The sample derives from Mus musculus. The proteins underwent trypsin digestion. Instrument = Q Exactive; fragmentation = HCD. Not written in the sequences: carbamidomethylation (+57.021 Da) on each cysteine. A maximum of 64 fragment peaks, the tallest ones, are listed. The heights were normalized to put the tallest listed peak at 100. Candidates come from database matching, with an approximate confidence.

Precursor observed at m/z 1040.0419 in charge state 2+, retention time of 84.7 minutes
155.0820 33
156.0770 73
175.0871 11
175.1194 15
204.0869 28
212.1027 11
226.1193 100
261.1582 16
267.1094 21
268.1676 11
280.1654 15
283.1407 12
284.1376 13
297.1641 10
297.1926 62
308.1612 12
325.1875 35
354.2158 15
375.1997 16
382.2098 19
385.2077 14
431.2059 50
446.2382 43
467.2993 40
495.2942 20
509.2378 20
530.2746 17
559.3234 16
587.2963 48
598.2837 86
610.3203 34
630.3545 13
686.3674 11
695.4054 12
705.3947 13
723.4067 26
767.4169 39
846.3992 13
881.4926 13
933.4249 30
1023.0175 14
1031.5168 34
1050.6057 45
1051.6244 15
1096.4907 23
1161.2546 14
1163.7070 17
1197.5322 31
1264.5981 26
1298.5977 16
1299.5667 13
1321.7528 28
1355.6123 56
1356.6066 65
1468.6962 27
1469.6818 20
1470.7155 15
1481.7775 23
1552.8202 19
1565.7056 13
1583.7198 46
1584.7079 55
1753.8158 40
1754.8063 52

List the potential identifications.
[-17.0265]-QTISNACGTIGLIHAIANNK
P(correct): 99%

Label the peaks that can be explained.
y2+	261.1582
y3+	375.1997
y4+	446.2382
y5+	559.3234
y6+	630.3545
y7+	767.4169
y10+	1050.6057
y11+	1163.7070
y13+	1321.7528
y14+	1481.7775
y15+	1552.8202
b6+	598.2837
b3-H2O+	308.1612
b5-H2O+	509.2378
parent-NH3++	1031.5168